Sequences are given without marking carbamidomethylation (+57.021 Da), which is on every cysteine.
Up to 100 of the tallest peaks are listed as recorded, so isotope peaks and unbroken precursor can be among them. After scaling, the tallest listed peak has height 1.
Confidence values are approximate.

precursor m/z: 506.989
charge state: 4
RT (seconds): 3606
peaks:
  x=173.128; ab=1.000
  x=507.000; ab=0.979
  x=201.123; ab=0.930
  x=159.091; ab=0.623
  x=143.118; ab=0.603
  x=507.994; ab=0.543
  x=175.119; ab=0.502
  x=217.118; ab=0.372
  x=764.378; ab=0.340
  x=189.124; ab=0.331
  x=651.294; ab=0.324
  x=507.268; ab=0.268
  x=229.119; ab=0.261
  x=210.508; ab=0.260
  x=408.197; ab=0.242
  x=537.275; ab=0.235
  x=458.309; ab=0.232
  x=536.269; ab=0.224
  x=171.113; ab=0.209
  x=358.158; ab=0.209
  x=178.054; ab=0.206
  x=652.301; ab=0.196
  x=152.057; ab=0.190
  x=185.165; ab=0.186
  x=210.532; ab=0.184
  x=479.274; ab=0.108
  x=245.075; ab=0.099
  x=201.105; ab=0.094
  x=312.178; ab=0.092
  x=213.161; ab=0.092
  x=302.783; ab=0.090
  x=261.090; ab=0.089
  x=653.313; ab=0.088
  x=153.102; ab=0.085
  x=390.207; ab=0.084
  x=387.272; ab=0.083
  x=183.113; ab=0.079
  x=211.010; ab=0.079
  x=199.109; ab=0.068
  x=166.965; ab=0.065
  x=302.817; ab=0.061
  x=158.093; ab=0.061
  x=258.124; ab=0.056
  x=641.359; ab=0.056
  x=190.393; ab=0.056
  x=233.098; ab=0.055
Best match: SIMEPMSLDAWLDSHHR, 90%
Molecular formula: C87H133N25O27S2 | Theoretical neutral mass: 2023.9244 Da | Matched intensity: 43% | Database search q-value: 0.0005 | Taxon: Homo sapiens
Assigned peaks:
175.119: y1
312.178: y2
536.269: y4
651.294: y5
764.378: y6
201.123: b2
158.093: y1-NH3
183.113: b2-H2O
173.128: a2
229.119: internal LD
233.098: internal ME-CO
258.124: internal AW
261.090: internal ME
159.091: imm(W)
652.301: y5+i

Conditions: The sample analysed here came from Homo sapiens. Sample conditions: material: left anterior descending coronary artery, distal segment. Enzyme used for proteolysis: trypsin. Spectra from Q Exactive HF, fragmentation method HCD.